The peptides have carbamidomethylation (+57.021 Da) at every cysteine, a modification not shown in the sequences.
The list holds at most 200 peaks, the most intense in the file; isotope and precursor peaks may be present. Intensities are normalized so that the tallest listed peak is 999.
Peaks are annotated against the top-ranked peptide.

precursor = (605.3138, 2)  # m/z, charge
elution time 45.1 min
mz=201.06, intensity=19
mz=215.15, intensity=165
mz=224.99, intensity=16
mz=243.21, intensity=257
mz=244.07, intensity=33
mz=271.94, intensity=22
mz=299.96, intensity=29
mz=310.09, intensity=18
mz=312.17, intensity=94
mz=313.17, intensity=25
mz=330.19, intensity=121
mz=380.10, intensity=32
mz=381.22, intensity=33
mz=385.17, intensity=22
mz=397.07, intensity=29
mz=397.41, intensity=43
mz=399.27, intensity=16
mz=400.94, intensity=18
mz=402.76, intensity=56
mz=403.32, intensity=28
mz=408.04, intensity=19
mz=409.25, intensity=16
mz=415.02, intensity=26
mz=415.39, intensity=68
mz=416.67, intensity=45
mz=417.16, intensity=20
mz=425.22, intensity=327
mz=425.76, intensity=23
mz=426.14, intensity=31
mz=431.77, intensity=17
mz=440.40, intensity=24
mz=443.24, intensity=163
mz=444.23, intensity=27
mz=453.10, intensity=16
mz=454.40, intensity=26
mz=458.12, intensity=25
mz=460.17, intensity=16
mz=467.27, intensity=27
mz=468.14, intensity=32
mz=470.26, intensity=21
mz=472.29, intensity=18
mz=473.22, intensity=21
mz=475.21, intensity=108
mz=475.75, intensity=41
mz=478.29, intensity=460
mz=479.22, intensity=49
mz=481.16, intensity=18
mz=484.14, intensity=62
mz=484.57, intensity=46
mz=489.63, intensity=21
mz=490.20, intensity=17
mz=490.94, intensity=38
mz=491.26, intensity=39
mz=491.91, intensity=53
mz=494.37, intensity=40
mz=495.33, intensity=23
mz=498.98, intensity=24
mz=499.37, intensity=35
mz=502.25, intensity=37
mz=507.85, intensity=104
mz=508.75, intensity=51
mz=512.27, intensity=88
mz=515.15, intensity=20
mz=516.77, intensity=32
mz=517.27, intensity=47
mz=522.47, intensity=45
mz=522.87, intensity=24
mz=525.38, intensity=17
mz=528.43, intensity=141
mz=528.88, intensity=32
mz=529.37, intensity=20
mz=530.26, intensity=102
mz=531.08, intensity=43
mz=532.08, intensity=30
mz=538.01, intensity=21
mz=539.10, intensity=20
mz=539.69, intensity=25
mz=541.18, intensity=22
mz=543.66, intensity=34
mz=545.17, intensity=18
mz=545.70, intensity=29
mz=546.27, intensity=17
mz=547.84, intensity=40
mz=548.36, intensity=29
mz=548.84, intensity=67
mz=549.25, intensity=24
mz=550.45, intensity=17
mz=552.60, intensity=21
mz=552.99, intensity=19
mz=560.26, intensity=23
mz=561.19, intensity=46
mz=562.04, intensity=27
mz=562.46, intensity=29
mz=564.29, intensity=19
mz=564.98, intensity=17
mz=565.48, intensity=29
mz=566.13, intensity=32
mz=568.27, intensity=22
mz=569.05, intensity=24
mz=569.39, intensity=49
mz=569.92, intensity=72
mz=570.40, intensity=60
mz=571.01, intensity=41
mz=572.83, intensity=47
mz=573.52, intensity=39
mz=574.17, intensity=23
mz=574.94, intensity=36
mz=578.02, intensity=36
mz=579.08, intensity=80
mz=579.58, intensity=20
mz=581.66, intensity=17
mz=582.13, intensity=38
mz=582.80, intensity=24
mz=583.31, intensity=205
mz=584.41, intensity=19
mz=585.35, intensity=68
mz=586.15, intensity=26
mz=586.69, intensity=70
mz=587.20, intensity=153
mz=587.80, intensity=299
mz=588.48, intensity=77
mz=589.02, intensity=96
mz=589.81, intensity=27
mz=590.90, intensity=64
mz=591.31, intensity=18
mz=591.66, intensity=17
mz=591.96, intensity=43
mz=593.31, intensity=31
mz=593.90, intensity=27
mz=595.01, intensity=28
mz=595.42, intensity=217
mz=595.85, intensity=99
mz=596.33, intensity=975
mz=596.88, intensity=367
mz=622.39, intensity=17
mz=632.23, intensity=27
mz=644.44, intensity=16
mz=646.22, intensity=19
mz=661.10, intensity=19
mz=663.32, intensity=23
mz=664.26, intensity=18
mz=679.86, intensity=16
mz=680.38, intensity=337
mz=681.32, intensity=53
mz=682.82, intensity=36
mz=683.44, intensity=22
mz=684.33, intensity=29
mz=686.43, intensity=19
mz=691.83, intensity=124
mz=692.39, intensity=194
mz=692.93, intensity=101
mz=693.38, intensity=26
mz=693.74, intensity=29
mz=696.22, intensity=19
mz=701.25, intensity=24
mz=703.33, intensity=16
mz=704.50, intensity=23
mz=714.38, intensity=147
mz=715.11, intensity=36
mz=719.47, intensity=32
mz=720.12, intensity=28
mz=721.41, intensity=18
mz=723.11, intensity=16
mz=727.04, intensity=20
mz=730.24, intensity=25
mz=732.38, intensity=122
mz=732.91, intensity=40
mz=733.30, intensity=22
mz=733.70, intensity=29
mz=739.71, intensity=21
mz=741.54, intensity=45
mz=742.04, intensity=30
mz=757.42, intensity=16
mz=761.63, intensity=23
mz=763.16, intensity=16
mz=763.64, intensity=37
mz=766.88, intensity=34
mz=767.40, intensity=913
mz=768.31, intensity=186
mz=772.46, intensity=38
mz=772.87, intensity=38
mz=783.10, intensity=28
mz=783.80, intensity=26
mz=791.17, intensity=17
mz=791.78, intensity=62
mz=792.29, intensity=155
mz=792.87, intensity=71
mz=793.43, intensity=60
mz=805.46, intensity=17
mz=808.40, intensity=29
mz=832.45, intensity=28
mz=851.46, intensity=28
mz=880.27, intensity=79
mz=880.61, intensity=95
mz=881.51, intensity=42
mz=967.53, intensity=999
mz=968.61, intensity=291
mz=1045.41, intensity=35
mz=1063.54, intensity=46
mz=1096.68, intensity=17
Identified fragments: y3 (381.22), y4 (478.29), y6 (680.38), y7 (767.40), y8 (880.61), y9 (967.53), b2 (243.21), b3 (330.19), b4 (443.24), b5 (530.26), b7 (732.38), b10 (1063.54), b3-H2O (312.17), b4-H2O (425.22), b5-H2O (512.27), b6-H2O (583.31), b7-H2O (714.38), a2 (215.15), precursor-H2O++ (596.33), b4 isotope (444.23), y4 isotope (479.22), b5 isotope (531.08), b6-H2O isotope (584.41), y6 isotope (681.32), y7 isotope (768.31), y8 isotope (881.51), y9 isotope (968.61)
Sequence: LESISAMPAYK - 0.99
Modified residues: none
Precursor mass error: +1.6 ppm
Intensity explained: 47%
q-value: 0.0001

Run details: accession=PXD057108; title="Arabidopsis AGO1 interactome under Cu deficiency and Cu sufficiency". Organism of origin: Arabidopsis thaliana. The sample: strain: Col-0; material: seedlings; time: 12 days growth; extract: Strep-Tactin affinity purification of TST-AGO1 complexes. Enzyme used for proteolysis: trypsin. Instrument used: Orbitrap Fusion. Fragmentation used: CID. Fragment tolerance: 0.5 m/z.